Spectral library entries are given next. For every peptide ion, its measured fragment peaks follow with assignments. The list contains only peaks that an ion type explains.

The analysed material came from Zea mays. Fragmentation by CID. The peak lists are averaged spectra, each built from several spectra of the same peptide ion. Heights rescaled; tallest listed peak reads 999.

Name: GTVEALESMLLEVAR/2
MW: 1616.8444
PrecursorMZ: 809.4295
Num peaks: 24
240.130 120 b3-18
345.217 118 y3
369.173 97 b4-18
387.182 202 b4
430.222 91 a5
440.206 215 b5-18
458.217 367 b5
474.261 398 y4
543.307 134 a6
553.291 320 b6-18
571.299 330 b6
587.342 379 y5
682.332 147 b7-18
700.341 208 b7
700.426 546 y6
769.362 130 b8-18
787.369 181 b8
831.463 435 y7
918.494 980 y8
1031.496 92 b10
1047.536 999 y9
1160.620 464 y10
1231.660 287 y11
1360.700 112 y12
Conf.: firm, 99%

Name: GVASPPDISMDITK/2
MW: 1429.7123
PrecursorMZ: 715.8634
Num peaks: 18
228.129 49 b3
287.164 27 a4
315.162 73 b4
412.214 29 b5
476.260 30 y4
558.775 999 y10^2+
602.291 190 y11^2+
629.306 27 y12-17^2+
694.336 114 y6
706.846 99 p-18^2+
707.349 104 p-17^2+
807.414 33 y7
922.445 42 y8
1019.496 283 y9
1116.547 434 y10
1203.581 42 y11
1204.594 50 y11 iso1
1274.628 43 y12
Conf.: firm, 99%

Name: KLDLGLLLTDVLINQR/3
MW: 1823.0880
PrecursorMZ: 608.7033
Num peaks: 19
417.213 360 y3
484.305 73 b9^2+
527.308 93 b5
530.296 871 y4
532.813 94 b10-18^2+
612.400 81 a6
626.355 49 y5-17
640.393 465 b6
643.379 999 y5
725.480 98 a7
742.446 377 y6
753.475 770 b7
857.471 456 y7
866.558 338 b8
958.517 395 y8
967.606 74 b9
1071.602 63 y9
1082.631 314 b10
1181.698 105 b11
Conf.: firm, 99%